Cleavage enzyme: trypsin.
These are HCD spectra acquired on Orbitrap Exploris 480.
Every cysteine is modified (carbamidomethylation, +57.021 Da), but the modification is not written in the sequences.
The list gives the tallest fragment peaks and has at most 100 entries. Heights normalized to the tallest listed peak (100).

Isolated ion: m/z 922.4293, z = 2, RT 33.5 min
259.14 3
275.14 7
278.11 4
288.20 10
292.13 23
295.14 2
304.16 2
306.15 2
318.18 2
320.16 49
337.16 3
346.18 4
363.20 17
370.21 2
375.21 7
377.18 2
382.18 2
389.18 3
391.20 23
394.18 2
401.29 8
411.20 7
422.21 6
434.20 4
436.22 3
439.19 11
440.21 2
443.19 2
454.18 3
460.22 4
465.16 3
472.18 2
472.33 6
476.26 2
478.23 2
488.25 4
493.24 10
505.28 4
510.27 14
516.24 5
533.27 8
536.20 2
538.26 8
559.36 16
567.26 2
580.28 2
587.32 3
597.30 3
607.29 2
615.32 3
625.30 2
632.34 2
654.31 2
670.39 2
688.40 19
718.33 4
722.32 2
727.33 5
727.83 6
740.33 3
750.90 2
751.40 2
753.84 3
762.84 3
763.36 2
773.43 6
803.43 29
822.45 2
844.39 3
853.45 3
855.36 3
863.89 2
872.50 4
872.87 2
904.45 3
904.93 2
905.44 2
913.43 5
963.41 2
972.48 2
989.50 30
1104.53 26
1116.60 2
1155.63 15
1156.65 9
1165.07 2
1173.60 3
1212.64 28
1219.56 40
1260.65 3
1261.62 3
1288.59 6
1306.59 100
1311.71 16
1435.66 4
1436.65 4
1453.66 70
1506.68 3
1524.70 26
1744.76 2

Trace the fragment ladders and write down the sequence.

The uncharged mass of the precursor at m/z 922.4293 (2+) is 1842.844 Da.

Start at 19.018 (water plus a proton) and follow the y series from the C-terminus:
y2 288.20: +269.18 = a gap that may be L/I + R (this step gives no order)
y3 401.29: +113.09 = L/I
y4 472.33: +71.04 = A
y5 559.36: +87.03 = S
y6 688.40: +129.04 = E
y7 803.43: +115.03 = D
y8 989.50: +186.07 = W
y9 1104.53: +115.03 = D
y10 1219.56: +115.03 = D
y11 1306.59: +87.03 = S
y12 1453.66: +147.07 = F
y13 1524.70: +71.04 = A
Delta mass, final y ion to intact peptide (MH+): 319.15 = a gap that may be R + Y (this step gives no order)

Beginning at a proton (1.007), read the b ions from the N-terminus:
b(n) 320.16: +319.15 = a gap that may be R + Y (this step gives no order)
b(n) 391.20: +71.04 = A
b(n) 538.26: +147.06 = F
b(n) 625.30: +87.04 = S
b(n) 740.33: +115.03 = D

So far the sequence reads [319.15]AFSDDWDESAL[269.18], with masses in place of the unread parts. Read L as L or I.

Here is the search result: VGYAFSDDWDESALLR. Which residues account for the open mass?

319.15 Da is VGY, whose residues add up to 319.153.
269.18 Da is LR, whose residues add up to 269.185.
The peptide's calculated mass is 1842.842 Da.

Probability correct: 99%
Fragment matches: 288.20 is y2 +LR | 401.29 is y3 +L | 472.33 is y4 +A | 559.36 is y5 +S | 688.40 is y6 +E | 803.43 is y7 +D | 989.50 is y8 +W | 1104.53 is y9 +D | 1219.56 is y10 +D | 1306.59 is y11 +S | 1453.66 is y12 +F | 727.33 is y12++ | 1524.70 is y13 +A | 762.84 is y13++ | 844.39 is y14++ +Y | 320.16 is b3 +VGY | 391.20 is b4 +A | 538.26 is b5 +F | 625.30 is b6 +S | 740.33 is b7 +D | 670.39 is y6-H2O | 972.48 is y8-NH3 | 1288.59 is y11-H2O | 1435.66 is y12-H2O | 718.33 is y12-H2O++ | 1506.68 is y13-H2O | 753.84 is y13-H2O++ | 863.89 is y15-H2O++ | 607.29 is b6-H2O | 722.32 is b7-H2O | 363.20 is a4 | 510.27 is a5 | 597.30 is a6 | 913.43 is precursor-H2O++ | 292.13 is GYA internal | 306.15 is AFS internal | 382.18 is YAF internal | 465.16 is FSDD internal | 727.83 is y12++ 13C
Probable second peptide in the scan: GVYNVVGPGEVPLSAVMR (2+), giving 434.20 is b4 | 533.27 is b5 | 632.34 is b6 | 773.43 is y7 | 872.50 is y8 | 1155.63 is y11 | 1212.64 is y12 | 1311.71 is y13